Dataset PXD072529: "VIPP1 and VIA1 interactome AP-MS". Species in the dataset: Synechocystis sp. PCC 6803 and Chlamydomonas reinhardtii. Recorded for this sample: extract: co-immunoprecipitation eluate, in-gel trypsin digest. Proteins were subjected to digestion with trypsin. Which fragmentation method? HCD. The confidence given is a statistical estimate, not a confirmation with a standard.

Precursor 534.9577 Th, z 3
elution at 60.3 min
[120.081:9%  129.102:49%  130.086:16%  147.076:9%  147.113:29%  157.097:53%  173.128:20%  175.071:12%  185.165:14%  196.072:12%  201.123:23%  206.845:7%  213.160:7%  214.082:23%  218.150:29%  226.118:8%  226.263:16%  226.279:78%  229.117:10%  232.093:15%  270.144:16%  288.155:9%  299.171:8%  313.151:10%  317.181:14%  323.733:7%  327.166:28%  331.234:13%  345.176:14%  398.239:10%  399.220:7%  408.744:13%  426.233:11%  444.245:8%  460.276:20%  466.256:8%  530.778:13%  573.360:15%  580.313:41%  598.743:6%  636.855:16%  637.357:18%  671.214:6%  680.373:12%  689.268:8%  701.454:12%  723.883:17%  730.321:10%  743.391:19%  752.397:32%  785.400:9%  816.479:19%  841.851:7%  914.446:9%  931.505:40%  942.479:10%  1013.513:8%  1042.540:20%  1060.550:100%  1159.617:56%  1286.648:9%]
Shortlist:
- VGSSLVEDDKIELAK (99%)
Modified residues: none
Calculated mass: 1601.8512 Da
Precursor error: +0.0 ppm
Matched intensity: 74%
Bond coverage: 14 of 14
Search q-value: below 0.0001
Peak assignments:
129.102	a2
130.086	y1-NH3
147.076	int(SS-CO)
147.113	y1
157.097	b2
175.071	int(SS)
185.165	int(LV-CO)
201.123	y2-NH3
213.160	int(LV)
214.082	int(GSS-H2O)
218.150	y2
226.118	b3-H2O
229.117	int(VE)
232.093	int(GSS)
270.144	int(SSL-H2O)
288.155	int(SSL)
313.151	b4-H2O
331.234	y3
345.176	int(GSSL)
408.744	y7 2+
426.233	b5-H2O
444.245	b5
460.276	y4
466.256	y8 2+
530.778	y9 2+
573.360	y5
580.313	y10 2+
636.855	y11 2+
637.357	y11 2+ isotope
680.373	y12 2+
701.454	y6
723.883	y13 2+
743.391	y14-H2O 2+
752.397	y14 2+
816.479	y7
931.505	y8
1042.540	y9-H2O
1060.550	y9
1159.617	y10